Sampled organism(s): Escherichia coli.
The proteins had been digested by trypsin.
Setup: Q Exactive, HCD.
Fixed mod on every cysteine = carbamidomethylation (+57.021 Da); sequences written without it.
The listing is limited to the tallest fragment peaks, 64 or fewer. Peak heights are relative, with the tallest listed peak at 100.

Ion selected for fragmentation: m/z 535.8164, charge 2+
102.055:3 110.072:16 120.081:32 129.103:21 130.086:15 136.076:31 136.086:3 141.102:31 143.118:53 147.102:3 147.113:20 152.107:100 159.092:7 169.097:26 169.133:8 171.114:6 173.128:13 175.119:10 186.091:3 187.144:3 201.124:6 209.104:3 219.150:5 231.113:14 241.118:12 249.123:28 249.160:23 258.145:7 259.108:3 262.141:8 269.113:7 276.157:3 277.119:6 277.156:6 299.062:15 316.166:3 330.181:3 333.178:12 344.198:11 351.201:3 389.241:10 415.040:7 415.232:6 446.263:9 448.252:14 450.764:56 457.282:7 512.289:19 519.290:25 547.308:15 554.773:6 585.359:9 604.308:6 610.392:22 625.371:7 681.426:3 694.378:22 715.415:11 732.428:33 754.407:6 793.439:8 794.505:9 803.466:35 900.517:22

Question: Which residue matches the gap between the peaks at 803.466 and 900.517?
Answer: The peaks are 97.051 apart, matching proline (P) with residue mass 97.053.

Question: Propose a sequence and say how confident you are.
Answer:
1) GIPAFK[Crotonyl]LEK (confidence 0.90)

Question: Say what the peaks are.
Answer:
147.113 → y1
276.157 → y2
389.241 → y3
585.359 → y4
732.428 → y5
803.466 → y6
900.517 → y7
450.764 → y7^2
171.114 → b2
129.103 → y1-H2O
130.086 → y1-NH3
258.145 → y2-H2O
143.118 → a2
316.166 → internal PAF
415.232 → internal AFK[Crotonyl]
457.282 → internal FK[Crotonyl]L
512.289 → internal PAFK[Crotonyl]
625.371 → internal PAFK[Crotonyl]L
102.055 → imm(E)
120.081 → imm(F)

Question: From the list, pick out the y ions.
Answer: y1, y2, y3, y4, y5, y6 and y7.